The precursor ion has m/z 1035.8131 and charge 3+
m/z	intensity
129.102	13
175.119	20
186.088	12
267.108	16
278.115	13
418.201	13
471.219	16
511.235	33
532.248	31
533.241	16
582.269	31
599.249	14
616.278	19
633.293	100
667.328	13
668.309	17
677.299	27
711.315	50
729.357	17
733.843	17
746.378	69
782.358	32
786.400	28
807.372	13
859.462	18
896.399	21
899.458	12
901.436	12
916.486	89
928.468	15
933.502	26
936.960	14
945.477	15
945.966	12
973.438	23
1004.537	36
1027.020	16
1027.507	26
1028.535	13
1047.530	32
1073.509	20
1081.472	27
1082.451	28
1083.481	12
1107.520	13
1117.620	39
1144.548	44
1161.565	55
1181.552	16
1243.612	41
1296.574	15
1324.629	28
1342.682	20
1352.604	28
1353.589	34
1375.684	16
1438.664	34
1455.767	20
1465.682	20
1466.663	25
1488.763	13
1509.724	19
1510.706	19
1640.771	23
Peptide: HEMIAEANGQVDGIMANYNMGLITNNER
Confidence in the match: 99%
PTMs: none | Calculated monoisotopic mass: 3104.4114 Da | Precursor error: +2.0 ppm | Share of listed intensity explained: 56% | Bond coverage: 21 of 27 | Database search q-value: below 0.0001 | Protein: DNA-directed RNA polymerase subunit beta' (rpoC, F0RA29) | Location: 667-694 | Organism: Cellulophaga lytica | Neutral mass: 3104.417 Da | Residues the ladder does not order: H1-E2, M3-I4, G9-Q10, V11-G13, N26-E27
What each peak is:
175.119: y1 +R
418.201: y3 +NE
532.248: y4 +N
633.293: y5 +T
746.378: y6 +I
859.462: y7 +L
916.486: y8 +G
1047.530: y9 +M
1161.565: y10 +N
1324.629: y11 +Y
1438.664: y12 +N
1509.724: y13 +A
1640.771: y14 +M
267.108: b2 +HE
511.235: b4 +MI
582.269: b5 +A
711.315: b6 +E
782.358: b7 +A
896.399: b8 +N
1081.472: b10 +GQ
1352.604: b13 +VDG
1465.682: b14 +I
616.278: y5-17
729.357: y6-17
899.458: y8-17
1144.548: y10-17
186.088: int(AN)
278.115: int(NY)
Likely co-fragmented peptide: LDNQIQIAHNVEIGENTVIAAQTGIAGSTK [z=3] - b4 471.219, y10 933.502, y11 1004.537, y12 1117.620

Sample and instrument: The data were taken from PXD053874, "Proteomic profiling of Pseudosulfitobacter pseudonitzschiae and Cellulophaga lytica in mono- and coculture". The study covers Cellulophaga lytica and Pseudosulfitobacter pseudonitzschiae. Sample conditions: material: cells from agar colonies; medium: RMAR agar (1.2% agar). Proteolysis was carried out with trypsin. Fragment spectra were generated by HCD and measured on Orbitrap Exploris 480.